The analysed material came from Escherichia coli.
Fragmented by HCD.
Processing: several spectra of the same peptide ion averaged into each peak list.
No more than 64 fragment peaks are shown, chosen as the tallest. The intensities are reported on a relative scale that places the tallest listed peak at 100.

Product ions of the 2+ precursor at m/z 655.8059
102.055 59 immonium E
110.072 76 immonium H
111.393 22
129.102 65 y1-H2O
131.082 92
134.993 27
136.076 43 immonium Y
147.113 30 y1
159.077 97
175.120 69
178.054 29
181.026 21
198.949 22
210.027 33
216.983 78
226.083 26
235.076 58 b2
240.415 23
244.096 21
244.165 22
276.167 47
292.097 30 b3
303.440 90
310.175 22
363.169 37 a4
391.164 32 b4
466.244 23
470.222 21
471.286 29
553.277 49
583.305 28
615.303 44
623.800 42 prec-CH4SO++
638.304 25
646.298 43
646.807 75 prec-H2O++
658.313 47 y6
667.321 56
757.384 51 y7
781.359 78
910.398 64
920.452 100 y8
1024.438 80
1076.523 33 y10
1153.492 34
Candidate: M[Oxidation]SGVYVTSHEGK
Probability: 99%
Elemental formula: C55H87N15O20S | Calculated mass: 1309.5973 Da | Share of listed intensity explained: 37% | Backbone bonds with an ion: 6 of 11 | Source protein: Transcriptional regulatory protein BtsR (btsR, P0AFT5) | Residues whose order the peaks leave open: M1-S2, T7-G11